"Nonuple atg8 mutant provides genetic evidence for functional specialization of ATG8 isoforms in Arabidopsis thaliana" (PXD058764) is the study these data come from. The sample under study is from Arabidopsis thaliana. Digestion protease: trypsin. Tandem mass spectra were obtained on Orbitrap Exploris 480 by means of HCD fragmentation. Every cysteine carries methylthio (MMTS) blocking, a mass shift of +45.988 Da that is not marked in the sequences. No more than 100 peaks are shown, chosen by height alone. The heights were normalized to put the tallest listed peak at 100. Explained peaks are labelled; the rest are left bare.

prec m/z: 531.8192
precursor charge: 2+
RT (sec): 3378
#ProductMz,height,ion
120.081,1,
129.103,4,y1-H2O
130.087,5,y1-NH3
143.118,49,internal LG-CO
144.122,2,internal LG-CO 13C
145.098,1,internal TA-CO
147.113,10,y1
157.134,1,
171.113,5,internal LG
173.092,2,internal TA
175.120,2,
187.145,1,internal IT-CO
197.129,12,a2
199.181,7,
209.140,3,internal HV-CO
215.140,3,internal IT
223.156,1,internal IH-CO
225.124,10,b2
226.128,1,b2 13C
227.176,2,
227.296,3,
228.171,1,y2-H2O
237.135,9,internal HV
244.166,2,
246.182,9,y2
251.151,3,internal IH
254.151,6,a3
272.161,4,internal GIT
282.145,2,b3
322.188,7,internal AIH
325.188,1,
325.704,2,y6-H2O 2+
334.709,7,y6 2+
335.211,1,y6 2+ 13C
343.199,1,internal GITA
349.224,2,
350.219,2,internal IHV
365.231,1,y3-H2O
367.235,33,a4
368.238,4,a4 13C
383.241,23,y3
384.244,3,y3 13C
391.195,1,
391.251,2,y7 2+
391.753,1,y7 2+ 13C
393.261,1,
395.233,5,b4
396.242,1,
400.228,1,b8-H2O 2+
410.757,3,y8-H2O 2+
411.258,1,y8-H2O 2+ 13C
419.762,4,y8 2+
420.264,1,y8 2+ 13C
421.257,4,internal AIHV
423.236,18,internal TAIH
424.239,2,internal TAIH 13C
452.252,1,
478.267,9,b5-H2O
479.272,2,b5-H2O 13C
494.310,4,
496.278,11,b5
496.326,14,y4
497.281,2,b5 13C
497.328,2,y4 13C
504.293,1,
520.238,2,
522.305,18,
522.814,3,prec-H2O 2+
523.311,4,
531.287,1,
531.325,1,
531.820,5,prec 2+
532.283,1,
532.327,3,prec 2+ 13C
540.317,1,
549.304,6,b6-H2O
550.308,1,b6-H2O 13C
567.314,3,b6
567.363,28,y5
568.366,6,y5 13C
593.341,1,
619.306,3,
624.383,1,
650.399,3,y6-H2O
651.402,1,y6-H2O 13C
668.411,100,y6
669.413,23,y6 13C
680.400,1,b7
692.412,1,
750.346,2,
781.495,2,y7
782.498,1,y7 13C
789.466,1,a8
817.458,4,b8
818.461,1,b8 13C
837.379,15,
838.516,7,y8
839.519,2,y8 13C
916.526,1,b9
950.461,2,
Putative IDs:
1. (-18.01)-ELGITAIHVK (0.75)
2. other (0.25)
Precursor neutral mass: 1061.624 Da